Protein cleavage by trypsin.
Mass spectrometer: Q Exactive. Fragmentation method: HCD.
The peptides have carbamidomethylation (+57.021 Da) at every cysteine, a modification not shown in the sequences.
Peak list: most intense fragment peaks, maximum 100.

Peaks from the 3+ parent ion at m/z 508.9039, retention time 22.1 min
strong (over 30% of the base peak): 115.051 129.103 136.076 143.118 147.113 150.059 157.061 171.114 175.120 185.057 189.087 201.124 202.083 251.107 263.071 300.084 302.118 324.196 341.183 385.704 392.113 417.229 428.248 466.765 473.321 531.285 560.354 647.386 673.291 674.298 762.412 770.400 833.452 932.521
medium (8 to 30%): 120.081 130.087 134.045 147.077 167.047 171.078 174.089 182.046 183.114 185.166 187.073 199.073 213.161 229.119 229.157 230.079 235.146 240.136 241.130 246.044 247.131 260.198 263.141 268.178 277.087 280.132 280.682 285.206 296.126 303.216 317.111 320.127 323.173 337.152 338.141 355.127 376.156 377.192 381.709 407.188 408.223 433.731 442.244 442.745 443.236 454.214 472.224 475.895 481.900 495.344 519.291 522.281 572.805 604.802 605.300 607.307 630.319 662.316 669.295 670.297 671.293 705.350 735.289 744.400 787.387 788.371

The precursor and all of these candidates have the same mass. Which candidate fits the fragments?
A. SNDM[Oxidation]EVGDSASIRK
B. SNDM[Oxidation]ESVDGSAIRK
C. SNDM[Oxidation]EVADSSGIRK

C, namely SNDM[Oxidation]EVADSSGIRK. Count of matched b and y ions: 11 for A, 9 for B and 18 for C.

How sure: 99%
Marked peaks: {"129.10": "y1-18", "130.09": "y1-17", "147.11": "y1", "174.09": "a2", "185.06": "b2-17", "202.08": "b2", "280.68": "y5^2+", "285.21": "y2-18", "300.08": "b3-17", "303.22": "y2", "317.11": "b3", "324.20": "y6^2+", "376.16": "internal M[Oxidation]EV", "381.71": "y7^2+", "392.11": "internal DM[Oxidation]E", "408.22": "y8-18^2+", "417.23": "y8^2+", "466.77": "y9^2+", "473.32": "y4", "522.28": "y10-18^2+", "531.29": "y10^2+", "560.35": "y5", "572.81": "y11-64^2+", "604.80": "y11^2+", "605.30": "y11^2+ isotope", "630.32": "y12-64^2+", "647.39": "y6", "662.32": "y12^2+", "744.40": "y7-18", "762.41": "y7", "833.45": "y8", "932.52": "y9"}